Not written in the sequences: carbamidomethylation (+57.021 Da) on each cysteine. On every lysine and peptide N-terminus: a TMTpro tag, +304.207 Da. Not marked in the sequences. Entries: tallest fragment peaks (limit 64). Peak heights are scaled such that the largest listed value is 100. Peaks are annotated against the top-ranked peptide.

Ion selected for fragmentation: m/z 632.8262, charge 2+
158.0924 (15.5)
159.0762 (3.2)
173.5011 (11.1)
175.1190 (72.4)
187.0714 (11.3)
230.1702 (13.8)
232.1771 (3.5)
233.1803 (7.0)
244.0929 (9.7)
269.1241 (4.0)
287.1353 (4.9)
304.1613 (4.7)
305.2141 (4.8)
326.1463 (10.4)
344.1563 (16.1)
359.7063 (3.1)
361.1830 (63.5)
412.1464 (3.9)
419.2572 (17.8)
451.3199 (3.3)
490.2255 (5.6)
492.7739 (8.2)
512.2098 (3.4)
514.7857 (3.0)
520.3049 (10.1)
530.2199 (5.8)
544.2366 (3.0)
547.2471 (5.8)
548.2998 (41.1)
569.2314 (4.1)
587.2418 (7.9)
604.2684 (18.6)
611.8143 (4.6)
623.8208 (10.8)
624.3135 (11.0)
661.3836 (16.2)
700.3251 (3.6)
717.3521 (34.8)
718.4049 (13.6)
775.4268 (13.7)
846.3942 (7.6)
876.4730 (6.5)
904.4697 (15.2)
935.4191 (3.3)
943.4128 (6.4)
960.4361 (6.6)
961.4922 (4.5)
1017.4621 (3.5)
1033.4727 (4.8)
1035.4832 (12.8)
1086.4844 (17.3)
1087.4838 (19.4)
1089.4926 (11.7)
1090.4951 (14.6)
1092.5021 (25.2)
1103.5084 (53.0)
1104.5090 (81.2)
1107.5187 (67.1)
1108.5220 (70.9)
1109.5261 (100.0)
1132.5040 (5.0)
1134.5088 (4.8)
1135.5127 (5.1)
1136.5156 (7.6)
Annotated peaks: 158.0924 is y1-NH3, 175.1190 is y1, 244.0929 is GGE internal, 287.1353 is y2-NH3, 304.1613 is y2, 305.2141 is tag ion, 344.1563 is y3-NH3, 361.1830 is y3, 419.2572 is b1, 490.2255 is y4, 520.3049 is a2, 530.2199 is y5-NH3, 547.2471 is y5, 548.2998 is b2, 587.2418 is y6-NH3, 604.2684 is y6, 623.8208 is parent-H2O^2, 624.3135 is parent-NH3^2, 661.3836 is b3, 700.3251 is y7-NH3, 717.3521 is y7, 718.4049 is b4, 775.4268 is b5, 846.3942 is y8, 876.4730 is a6, 904.4697 is b6, 961.4922 is b7
Leading candidate: NEIGGEGER (confidence 99%)
Precursor error: -0.1 ppm
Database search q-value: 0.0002
Neutral mass: 1263.638 Da

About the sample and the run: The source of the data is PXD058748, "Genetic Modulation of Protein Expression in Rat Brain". The sample was prepared from Rattus norvegicus. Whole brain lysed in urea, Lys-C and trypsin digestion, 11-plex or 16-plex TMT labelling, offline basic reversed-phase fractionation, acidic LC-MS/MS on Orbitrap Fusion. Conditions of this sample: material: whole brain. Protease for the digest: trypsin. Setup: Orbitrap Fusion, HCD.